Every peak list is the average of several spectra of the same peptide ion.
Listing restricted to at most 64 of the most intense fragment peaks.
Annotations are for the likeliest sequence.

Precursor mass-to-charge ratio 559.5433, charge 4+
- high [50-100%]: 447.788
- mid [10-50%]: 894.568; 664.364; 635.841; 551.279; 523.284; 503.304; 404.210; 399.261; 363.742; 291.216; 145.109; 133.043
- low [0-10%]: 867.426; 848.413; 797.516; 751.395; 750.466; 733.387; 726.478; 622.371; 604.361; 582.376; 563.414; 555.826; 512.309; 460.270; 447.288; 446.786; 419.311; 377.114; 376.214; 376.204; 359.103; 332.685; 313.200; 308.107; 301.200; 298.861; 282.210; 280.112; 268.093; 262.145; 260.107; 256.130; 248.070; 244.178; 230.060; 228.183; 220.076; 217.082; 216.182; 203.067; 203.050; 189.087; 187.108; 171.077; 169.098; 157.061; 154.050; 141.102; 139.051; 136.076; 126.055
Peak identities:
C(cam) immonium 133.043
Y immonium 136.076
int(PA-CO) 141.102
intact tag 145.109
int(PA) 169.098
int(SE-CO) 189.087
int(SD) 203.067
a1 216.182
int(SE) 217.082
int(C[+57.0215]S-CO) 220.076
int(C[+57.0215]S-H2O) 230.060
b1 244.178
int(C[+57.0215]S) 248.070
int(VC[+57.0215]) 260.107
int(C[+57.0215]F-CO) 280.112
y2++ 282.210
y1 291.216
y5+++ 298.861
int(C[+57.0215]F) 308.107
int(C[+57.0215]SE-H2O) 359.103
y3++ 363.742
a2 376.214
int(C[+57.0215]SE) 377.114
y4++ 399.261
b2 404.210
y5++ 447.788
y6-H2O++ 503.304
y6++ 512.309
a3 523.284
b3 551.279
y7++ 555.826
y2 563.414
int(PAYK[+144.1021]) 604.361
y8++ 635.841
b4 664.364
y3 726.478
b5-H2O 733.387
b5 751.395
y4 797.516
b6-H2O 848.413
y5 894.568
Sequences that fit: {"[+144.1021]-VC[+57.0215]FLSDVC[+57.0215]SEPAYK[+144.1021]K[+144.1021]": 0.99}
Modifications: an iTRAQ 4-plex tag on the N-terminus, carbamidomethylation on C2, carbamidomethylation on C8, an iTRAQ 4-plex tag on K14 and an iTRAQ 4-plex tag on K15; Intensity explained: 82%; Bonds covered: 13 of 14; Taxon: Plasmodium falciparum; Order taken from the database: D6-V7

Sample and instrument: Species: Plasmodium falciparum. Method used for fragmentation: HCD.